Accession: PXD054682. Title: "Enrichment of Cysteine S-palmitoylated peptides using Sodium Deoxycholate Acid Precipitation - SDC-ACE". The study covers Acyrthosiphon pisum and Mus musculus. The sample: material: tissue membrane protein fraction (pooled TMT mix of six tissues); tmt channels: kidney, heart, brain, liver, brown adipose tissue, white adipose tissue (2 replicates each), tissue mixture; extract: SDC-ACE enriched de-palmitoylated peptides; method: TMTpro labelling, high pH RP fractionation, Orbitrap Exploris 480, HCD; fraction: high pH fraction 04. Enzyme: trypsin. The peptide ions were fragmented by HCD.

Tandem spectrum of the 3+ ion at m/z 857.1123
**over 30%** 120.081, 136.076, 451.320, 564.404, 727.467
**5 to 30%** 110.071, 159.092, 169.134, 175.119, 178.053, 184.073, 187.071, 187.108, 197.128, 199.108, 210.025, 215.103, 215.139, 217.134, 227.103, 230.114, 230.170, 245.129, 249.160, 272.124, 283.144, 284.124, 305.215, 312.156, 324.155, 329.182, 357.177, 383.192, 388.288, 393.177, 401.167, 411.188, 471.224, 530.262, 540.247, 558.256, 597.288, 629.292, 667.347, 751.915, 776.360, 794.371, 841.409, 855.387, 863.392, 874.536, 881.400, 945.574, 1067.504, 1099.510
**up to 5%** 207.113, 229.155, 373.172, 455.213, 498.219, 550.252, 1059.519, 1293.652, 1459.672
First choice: DVGEPVPFPEPPESFAFYIK(+304.21) (prob. 99%)
PTMs: a TMTpro tag on K20
Precursor error: +1.5 ppm
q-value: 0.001
Source protein: Leucine-rich PPR motif-containing protein, mitochondrial (Lrpprc, Q6PB66)
Position in protein: 1363-1382
Organism: Mus musculus
Measured neutral mass: 2568.315 Da
Order not fixed by the main ion series: D1-V2, P7-F8, P9-E10, P11-F15
Annotated peaks:
y1 451.32
y2 564.40
y3 727.47
y4 874.54
y5 945.57
y10++ 751.92
b2 215.10
b3 272.12
b4 401.17
b5 498.22
b6 597.29
b8 841.41
b10 1067.50
b14-H2O 1459.67
a2 187.11
a4 373.17
int PV-CO 169.13
int GE 187.07
int PV 197.13
int EP-CO 199.11
int PF-CO 217.13
int EP 227.10
int PF 245.13
int GEP 284.12
int PEP 324.16
int VGEP 383.19
int PPES 411.19
int PFPE 471.22
int PEPPE 550.25
int PPESF 558.26
int PPESFA 629.29
int PVPFPE 667.35
immonium F 120.08
immonium Y 136.08
cleaved tag 305.22